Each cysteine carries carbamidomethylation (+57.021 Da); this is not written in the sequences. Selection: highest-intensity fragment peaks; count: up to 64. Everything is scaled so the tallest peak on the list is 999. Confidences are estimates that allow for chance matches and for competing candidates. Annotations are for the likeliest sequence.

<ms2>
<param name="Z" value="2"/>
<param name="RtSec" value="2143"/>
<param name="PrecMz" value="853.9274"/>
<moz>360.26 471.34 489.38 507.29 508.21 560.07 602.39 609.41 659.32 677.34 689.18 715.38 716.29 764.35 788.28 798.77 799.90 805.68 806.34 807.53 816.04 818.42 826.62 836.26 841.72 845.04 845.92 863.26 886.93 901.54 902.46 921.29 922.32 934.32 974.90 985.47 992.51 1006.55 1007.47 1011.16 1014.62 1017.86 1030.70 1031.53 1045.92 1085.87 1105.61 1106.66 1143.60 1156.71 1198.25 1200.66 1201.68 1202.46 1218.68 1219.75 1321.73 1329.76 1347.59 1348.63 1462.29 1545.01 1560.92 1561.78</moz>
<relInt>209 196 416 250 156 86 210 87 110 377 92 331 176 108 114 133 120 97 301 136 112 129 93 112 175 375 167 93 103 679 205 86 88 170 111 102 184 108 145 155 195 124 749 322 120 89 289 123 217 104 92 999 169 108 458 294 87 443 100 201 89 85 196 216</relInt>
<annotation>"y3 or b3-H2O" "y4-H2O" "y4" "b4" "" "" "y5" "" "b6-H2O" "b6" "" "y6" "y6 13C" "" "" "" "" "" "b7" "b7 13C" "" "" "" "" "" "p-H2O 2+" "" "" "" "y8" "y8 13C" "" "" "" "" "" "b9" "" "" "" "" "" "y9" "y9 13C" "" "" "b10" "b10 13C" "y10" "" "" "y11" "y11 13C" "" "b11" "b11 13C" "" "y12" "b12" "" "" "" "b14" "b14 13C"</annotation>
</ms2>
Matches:
* YDVEGLEGELLENVK (0.99)
PTMs: none | Molecular formula: C75H119N17O28 | Precursor error: -0.5 ppm | Bond coverage: 10 of 14 | Neutral mass: 1705.840 Da

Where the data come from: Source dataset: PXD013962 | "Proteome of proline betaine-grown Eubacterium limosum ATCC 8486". The sample is from Eubacterium limosum. The proteins underwent trypsin digestion. The spectra were recorded on Orbitrap Fusion. The fragment scans are low resolution (about ±0.5 m/z).